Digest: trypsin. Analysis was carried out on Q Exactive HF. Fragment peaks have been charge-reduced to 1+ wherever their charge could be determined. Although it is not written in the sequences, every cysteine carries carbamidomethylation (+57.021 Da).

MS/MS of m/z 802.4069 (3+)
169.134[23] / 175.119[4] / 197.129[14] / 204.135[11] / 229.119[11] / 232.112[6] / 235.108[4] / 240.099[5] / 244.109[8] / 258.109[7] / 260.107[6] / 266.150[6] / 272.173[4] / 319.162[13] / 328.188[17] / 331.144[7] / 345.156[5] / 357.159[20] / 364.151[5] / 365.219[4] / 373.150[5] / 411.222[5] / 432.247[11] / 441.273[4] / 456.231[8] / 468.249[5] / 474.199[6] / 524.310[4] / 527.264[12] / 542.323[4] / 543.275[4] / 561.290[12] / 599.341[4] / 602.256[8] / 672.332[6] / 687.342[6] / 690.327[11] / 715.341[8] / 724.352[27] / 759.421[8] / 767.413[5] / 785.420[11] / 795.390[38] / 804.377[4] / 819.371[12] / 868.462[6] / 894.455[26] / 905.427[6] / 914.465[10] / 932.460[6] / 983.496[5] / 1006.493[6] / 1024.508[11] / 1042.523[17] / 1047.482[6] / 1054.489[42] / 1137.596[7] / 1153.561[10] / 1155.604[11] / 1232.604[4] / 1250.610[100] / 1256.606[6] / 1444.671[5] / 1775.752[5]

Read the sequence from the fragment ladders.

Taking the precursor at m/z 802.4069 with its charge of 3+, we get a neutral mass of 2404.199 Da.

y ladder, read from the C-terminal end, beginning with water plus a proton (19.018):
y2 204.135: +185.117 = a gap, perhaps G + K
y3 319.162: +115.027 = D
y4 432.247: +113.085 = L/I
y5 561.290: +129.043 = E
y6 724.352: +163.062 = Y
y7 795.390: +71.038 = A
y8 894.455: +99.065 = V
y9 1054.489: +160.034 = C(+57.02)
y10 1153.561: +99.072 = V
y11 1250.610: +97.049 = P
Last y -> MH+ (whole peptide): 1154.60 = a stretch of undetermined residues

The b ladder begins at 1.007 (a proton) and is read from the N-terminus:
b2 229.119: +228.112 = a gap, perhaps D + L/I, or E + V, or M + P
b3 328.188: +99.069 = V
b4 441.273: +113.085 = L/I
b5 542.323: +101.050 = T
b6 599.341: +57.018 = G
b7 785.420: +186.079 = W
b8 914.465: +129.045 = E
b9 1042.523: +128.058 = Q
b10 1155.604: +113.081 = L/I

That gives {228.112}VLTGWEQLPVCVAYELD{185.117}; these steps do not settle the rest. Leu and Ile weigh the same, so both are written L.

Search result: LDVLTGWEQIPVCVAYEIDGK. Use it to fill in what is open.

The gap of 228.112 is LD, calculated 228.111.
The gap of 185.117 is GK, calculated 185.116.
Whole peptide: calculated 2404.198 Da, measured 2404.199.

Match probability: 0.99
Peak identities: {"1250.610": "y11", "1054.489": "y9", "795.390": "y7", "724.352": "y6", "894.455": "y8", "169.134": "int(PV-CO)", "357.159": "int(PVC)", "1042.523": "b9", "328.188": "b3", "197.129": "int(PV)", "319.162": "y3", "561.290": "y5", "527.264": "int(PVCVA)", "204.135": "y2", "1155.604": "b10", "785.420": "b7", "432.247": "y4", "1024.508": "b9-H2O", "690.327": "int(PVCVAY)", "229.119": "b2", "914.465": "b8", "1153.561": "y10", "456.231": "int(PVCV)", "244.109": "int(GW)", "331.144": "int(CVA)", "258.109": "int(EQ)", "1137.596": "b10-H2O", "932.460": "y16++", "474.199": "int(TGWE)", "232.112": "int(VC-CO)", "260.107": "int(VC)", "468.249": "int(EQIP)", "364.151": "int(AYE)", "345.156": "int(TGW)", "240.099": "int(EQ-H2O)", "767.413": "b7-H2O", "373.150": "int(GWE)", "542.323": "b5", "235.108": "int(AY)", "1232.604": "y11-H2O", "543.275": "y5-H2O", "524.310": "b5-H2O", "599.341": "b6", "441.273": "b4"}